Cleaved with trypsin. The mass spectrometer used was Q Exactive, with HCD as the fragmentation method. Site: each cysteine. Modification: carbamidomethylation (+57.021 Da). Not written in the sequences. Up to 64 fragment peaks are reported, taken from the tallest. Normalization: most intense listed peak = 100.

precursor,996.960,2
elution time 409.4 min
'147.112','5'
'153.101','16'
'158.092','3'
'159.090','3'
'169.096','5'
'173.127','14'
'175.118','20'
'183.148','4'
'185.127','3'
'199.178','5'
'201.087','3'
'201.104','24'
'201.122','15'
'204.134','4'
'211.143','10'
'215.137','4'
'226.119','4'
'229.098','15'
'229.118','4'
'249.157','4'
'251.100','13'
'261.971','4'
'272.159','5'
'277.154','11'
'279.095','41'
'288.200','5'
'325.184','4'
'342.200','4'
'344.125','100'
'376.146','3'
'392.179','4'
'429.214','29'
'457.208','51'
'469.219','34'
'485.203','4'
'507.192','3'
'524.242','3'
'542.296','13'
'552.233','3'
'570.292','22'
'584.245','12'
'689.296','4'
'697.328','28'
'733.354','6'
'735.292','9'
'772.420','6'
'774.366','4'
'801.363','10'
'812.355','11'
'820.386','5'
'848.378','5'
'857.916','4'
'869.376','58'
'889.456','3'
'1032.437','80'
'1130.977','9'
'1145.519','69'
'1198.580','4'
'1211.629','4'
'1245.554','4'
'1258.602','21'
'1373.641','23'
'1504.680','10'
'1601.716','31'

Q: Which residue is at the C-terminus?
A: That is arginine (R).

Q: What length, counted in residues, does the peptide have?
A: Residue count: 16.

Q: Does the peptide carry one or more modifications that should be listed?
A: Modifications to report: none.

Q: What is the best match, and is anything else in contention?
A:
#1 YDIPMDILYGDIDYMR [99%]

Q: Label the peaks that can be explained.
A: 158.092 [y1-NH3], 175.118 [y1], 183.148 [int IP-CO], 201.104 [int PM-CO], 201.122 [int DI-CO], 211.143 [int IP], 229.098 [int PM], 229.118 [int DI], 249.157 [int LY-CO], 251.100 [a2], 277.154 [int LY], 279.095 [b2], 342.200 [int DIL], 344.125 [int PMD], 392.179 [b3], 457.208 [int DIPM], 469.219 [y3], 570.292 [int PMDIL], 584.245 [y4], 697.328 [y5], 733.354 [int PMDILY], 735.292 [b6], 801.363 [y13^2], 812.355 [y6], 820.386 [a7], 848.378 [b7], 869.376 [y7], 1032.437 [y8], 1145.519 [y9], 1258.602 [y10], 1373.641 [y11], 1504.680 [y12], 1601.716 [y13]

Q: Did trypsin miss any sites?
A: No missed sites.

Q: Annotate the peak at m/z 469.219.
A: You are looking at y3 at m/z 469.219, which corresponds to the last 3 residues (YMR), charge 1+.

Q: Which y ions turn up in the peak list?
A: y1, y3, y4, y5, y6, y7, y8, y9, y10, y11, y12 and y13.

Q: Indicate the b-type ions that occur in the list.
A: b2, b3, b6 and b7.